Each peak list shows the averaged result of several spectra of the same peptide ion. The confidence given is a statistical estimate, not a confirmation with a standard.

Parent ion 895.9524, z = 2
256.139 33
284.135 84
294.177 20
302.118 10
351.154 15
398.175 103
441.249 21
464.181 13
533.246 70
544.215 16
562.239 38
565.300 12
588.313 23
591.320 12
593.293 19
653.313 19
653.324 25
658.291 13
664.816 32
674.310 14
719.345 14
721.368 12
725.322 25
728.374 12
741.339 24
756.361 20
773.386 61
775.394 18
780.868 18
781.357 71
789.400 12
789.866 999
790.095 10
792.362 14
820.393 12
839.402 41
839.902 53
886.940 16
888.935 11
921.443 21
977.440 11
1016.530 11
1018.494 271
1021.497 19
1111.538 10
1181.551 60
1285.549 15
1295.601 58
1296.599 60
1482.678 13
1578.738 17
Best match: IVPWNYPTTMFFFK
Certainty: almost certain, 99%
Mods: none
Chemical formula: C91H123N17O19S
Calculated monoisotopic mass: 1789.8902 Da
Intensity explained: 83%
Bond coverage: 12 of 13
Peak annotations: 256.139: internal-PW-CO, 284.135: internal-PW, 294.177: y2, 398.175: internal-PWN, 441.249: y3, 464.181: internal-WNY, 588.313: y4, 593.293: b5-NH3, 658.291: internal-PWNYP, 719.345: y5, 725.322: internal-PTTMFF, 741.339: y11^2, 756.361: b6-NH3, 773.386: b6, 780.868: y12-H2O^2, 781.357: y12-NH3^2, 789.866: y12^2, 820.393: y6, 839.402: y13^2, 839.902: y13^2 iso1, 886.940: precursor-H2O^2, 921.443: y7, 1018.494: y8, 1181.551: y9, 1295.601: y10, 1296.599: y10 iso1, 1578.738: y12

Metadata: The material is from Zea mays. Fragmentation = CID.